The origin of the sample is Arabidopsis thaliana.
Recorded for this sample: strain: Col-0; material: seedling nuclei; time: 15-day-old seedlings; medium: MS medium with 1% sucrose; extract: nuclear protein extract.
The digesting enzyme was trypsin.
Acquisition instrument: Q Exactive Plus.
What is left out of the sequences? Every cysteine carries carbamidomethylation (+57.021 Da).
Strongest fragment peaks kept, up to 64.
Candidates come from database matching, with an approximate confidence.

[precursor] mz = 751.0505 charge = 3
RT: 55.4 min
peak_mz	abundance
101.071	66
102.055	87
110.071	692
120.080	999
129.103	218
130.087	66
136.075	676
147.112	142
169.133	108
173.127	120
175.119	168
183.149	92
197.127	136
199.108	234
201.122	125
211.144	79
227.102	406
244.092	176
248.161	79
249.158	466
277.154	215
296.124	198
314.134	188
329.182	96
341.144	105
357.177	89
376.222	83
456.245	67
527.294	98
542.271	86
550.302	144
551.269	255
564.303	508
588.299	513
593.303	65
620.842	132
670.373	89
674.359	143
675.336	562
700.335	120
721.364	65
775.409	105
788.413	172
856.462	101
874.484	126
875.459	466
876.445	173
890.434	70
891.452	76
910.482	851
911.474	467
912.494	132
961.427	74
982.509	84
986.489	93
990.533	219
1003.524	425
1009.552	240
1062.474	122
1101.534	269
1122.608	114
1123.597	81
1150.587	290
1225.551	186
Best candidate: LYIHFTVEFPESLSPDQTK
Confidence in the match: 0.99
Modified residues: none
Chemical formula: C105H155N23O32
Calculated mass: 2250.1208 Da
Order not shown by the fragments: L1-Y2, I3-H4, P10-E11, P15-D16
Peak identities: 101.071 -> imm Q | 102.055 -> imm E | 110.071 -> imm H | 120.080 -> imm F | 129.103 -> y1-H2O | 130.087 -> y1-NH3 | 136.075 -> imm Y | 147.112 -> y1 | 173.127 -> int TV-CO | 199.108 -> int PE-CO | 201.122 -> int TV | 227.102 -> int PE | 244.092 -> int DQ | 248.161 -> y2 | 249.158 -> a2 | 277.154 -> b2 | 296.124 -> int PES-H2O | 314.134 -> int PES | 341.144 -> int PDQ | 376.222 -> y3 | 527.294 -> b4 | 542.271 -> y10-H2O^2+ | 551.269 -> y10^2+ | 588.299 -> y5 | 674.359 -> b5 | 675.336 -> y6 | 775.409 -> b6 | 788.413 -> y7 | 856.462 -> b7-H2O | 874.484 -> b7 | 875.459 -> y8 | 986.489 -> y9-H2O | 1003.524 -> b8 | 1101.534 -> y10 | 1150.587 -> b9